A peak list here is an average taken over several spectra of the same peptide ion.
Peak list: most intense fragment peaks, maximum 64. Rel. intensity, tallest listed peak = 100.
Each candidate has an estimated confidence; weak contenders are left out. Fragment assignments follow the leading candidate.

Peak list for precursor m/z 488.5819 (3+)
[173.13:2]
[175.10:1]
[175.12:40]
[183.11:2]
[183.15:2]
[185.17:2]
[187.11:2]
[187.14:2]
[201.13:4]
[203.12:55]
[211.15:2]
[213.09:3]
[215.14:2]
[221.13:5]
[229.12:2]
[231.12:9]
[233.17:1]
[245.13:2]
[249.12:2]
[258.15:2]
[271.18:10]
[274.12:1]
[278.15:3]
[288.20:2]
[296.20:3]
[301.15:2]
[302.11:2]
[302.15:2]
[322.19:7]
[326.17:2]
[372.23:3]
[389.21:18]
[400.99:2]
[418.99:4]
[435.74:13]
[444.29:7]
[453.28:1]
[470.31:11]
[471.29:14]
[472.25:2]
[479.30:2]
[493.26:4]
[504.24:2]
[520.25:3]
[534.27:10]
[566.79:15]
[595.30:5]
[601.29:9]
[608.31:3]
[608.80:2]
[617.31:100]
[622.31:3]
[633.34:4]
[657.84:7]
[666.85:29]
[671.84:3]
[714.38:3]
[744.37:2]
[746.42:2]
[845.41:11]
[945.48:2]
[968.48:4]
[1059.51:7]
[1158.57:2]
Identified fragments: y1 +R (175.12), y3 +VD (389.21), y4 +D (504.24), y5 +P (601.29), y5++ (301.15), y6 +L (714.38), y7++ +R (435.74), y8++ +D (493.26), y9++ +F (566.79), y10++ +T (617.31), y11++ +V (666.85), b2 +MV (231.12), y8-NH3 (968.48), y10-H2O++ (608.31), y10-NH3++ (608.80), y11-H2O++ (657.84), a2 (203.12), internal-VT-CO (173.13), internal-VT-H2O (183.11), internal-LP-CO (183.15), internal-VT (201.13), internal-LP (211.15), internal-PD (213.09), internal-TF-CO (221.13), internal-TF (249.12), internal-LPD (326.17), internal-TFDR (520.25)
Putative peptide: MVTFDRLPDVDR
Confidence: 99%
Modifications: none
Elemental formula: C63H102N18O20S
Cleavages seen: 10 of 11
Organism: Escherichia coli
Order not fixed by the main ion series: V10-D11

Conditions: The sample is from Escherichia coli. Precursor fragmentation: HCD.